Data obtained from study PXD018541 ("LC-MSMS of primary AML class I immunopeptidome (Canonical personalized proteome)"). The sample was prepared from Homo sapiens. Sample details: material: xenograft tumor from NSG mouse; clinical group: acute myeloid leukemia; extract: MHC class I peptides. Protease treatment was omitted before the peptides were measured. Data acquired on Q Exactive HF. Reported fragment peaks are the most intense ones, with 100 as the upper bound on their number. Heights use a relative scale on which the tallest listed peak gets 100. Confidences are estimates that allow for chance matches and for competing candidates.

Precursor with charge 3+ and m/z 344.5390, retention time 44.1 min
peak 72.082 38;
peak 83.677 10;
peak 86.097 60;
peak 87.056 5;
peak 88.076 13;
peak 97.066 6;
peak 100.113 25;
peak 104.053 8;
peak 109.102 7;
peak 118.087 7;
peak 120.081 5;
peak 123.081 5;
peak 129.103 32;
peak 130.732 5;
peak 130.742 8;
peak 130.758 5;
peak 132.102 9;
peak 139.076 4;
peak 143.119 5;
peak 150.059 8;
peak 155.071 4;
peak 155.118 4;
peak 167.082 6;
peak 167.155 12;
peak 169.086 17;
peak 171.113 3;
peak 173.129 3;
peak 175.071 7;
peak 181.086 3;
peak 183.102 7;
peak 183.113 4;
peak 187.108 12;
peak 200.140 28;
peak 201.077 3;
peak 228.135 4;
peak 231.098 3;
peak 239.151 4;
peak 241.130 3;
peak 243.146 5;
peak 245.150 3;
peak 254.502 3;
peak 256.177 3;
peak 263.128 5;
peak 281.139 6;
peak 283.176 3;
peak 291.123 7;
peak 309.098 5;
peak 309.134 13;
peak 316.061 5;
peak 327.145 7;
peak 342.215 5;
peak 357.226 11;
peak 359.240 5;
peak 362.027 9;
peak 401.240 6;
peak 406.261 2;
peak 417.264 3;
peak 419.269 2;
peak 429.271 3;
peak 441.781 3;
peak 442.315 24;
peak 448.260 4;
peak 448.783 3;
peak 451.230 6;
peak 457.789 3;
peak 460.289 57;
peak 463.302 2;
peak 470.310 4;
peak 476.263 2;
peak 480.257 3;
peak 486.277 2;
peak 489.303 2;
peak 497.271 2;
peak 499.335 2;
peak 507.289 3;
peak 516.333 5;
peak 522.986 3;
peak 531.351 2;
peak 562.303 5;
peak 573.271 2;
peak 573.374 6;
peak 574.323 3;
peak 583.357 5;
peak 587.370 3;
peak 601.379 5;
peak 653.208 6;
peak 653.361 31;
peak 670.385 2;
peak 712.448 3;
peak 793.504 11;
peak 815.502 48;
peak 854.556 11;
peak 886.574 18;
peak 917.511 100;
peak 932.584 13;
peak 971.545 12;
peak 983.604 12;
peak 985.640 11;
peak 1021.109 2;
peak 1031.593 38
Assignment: VRTLNKVAM
P(correct): 99%
Competing matches: none in contention
Share of listed intensity explained: 20%; Precursor neutral mass: 1030.595 Da
Matched peaks:
72.082	immonium V
86.097	immonium L/I
87.056	immonium N
104.053	immonium M
150.059	y1
239.151	b2-NH3
256.177	b2
357.226	b3
406.261	b7^2+
441.781	b8^2+
442.315	a4
448.260	y4
470.310	b4
562.303	y5
712.448	b6
793.504	b7-H2O